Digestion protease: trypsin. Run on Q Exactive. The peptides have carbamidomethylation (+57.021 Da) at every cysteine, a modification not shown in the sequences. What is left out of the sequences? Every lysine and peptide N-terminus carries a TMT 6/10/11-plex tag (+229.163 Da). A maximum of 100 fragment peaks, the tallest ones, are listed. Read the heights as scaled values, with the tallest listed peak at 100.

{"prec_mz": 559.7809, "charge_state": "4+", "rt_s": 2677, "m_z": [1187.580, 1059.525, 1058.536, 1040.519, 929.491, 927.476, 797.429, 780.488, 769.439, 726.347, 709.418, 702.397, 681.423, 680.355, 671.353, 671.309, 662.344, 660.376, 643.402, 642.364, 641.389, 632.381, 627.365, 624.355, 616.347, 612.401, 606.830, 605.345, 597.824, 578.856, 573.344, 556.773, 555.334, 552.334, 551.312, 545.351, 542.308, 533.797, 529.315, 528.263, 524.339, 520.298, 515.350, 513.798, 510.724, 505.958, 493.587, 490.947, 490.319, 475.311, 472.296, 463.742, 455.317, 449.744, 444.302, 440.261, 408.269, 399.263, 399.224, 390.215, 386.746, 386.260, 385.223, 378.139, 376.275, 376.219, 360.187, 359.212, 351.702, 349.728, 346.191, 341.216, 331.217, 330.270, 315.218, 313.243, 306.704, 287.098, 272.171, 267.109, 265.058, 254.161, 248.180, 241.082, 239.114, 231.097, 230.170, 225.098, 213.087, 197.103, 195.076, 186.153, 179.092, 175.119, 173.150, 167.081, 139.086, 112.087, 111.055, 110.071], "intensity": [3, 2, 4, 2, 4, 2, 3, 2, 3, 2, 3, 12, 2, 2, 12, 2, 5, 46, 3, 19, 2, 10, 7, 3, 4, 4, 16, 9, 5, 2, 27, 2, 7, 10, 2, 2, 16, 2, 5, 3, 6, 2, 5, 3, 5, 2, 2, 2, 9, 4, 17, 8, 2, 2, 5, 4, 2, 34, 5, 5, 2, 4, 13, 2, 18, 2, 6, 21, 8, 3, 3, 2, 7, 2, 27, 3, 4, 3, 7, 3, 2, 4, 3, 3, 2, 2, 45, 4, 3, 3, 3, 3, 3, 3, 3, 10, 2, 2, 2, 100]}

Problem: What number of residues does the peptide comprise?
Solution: The peptide has 16 residues.

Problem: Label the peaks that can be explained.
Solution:
376.275 → y1+ +K
315.218 → y3++ +PR
359.212 → b1+ +E
472.296 → b2+ +I
573.344 → b3+ +T
660.376 → b4+ +S
797.429 → b5+ +H
399.224 → b5++
463.742 → b6++ +E
528.263 → b7++ +E
556.773 → b8++ +G
671.309 → b11++ +GGD
515.350 → y2-NH3+
612.401 → y3-NH3+
306.704 → y3-NH3++
349.728 → y4-H3PO4++
399.263 → y5-H3PO4++
513.798 → y8-H3PO4++
542.308 → y9-H3PO4++
606.830 → y10-H3PO4++
671.353 → y11-H3PO4++
555.334 → b3-H2O+
642.364 → b4-H2O+
390.215 → b5-H2O++
331.217 → a1+
444.302 → a2+
545.351 → a3+
632.381 → a4+
769.439 → a5+
197.103 → internal SH-CO
225.098 → internal SH
239.114 → internal HE-CO
254.161 → internal PR
265.058 → internal S[Phospho]P
267.109 → internal HE
287.098 → internal GGGD
110.071 → immonium H
112.087 → immonium R-NH3
230.170 → tag ion

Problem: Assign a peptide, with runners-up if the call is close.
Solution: EITSHEEGGGDVS[Phospho]PRK
Certainty: 0.99
Alternatives: none

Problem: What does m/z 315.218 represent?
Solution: The signal at m/z 315.218 is annotated y3++: the last 3 residues (PRK), charge 2+.